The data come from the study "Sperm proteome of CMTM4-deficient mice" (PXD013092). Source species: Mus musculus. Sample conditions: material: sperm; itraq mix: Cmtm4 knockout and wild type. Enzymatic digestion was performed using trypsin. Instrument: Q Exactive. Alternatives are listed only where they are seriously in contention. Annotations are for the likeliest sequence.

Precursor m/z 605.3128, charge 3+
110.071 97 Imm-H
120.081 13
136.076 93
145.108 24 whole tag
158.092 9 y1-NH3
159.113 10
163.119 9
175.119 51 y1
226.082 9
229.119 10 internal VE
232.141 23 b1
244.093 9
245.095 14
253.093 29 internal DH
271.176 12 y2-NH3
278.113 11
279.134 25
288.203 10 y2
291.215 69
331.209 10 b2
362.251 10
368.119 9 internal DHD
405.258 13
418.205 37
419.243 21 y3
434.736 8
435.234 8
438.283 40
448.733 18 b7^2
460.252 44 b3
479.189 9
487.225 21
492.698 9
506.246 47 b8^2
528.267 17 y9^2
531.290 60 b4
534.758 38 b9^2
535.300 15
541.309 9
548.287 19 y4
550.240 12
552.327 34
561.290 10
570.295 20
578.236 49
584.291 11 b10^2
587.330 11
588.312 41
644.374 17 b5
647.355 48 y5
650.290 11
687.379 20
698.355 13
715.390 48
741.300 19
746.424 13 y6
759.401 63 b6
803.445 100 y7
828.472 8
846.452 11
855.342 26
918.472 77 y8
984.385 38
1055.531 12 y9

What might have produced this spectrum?
#1 (itraq4)-SVEALDHDGVVEMIR | almost certain, 99%

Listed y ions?
y1, y2, y3, y4, y5, y6, y7, y8 and y9.

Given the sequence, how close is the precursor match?
The error is +0.2 ppm, given a calculated m/z of 605.3127.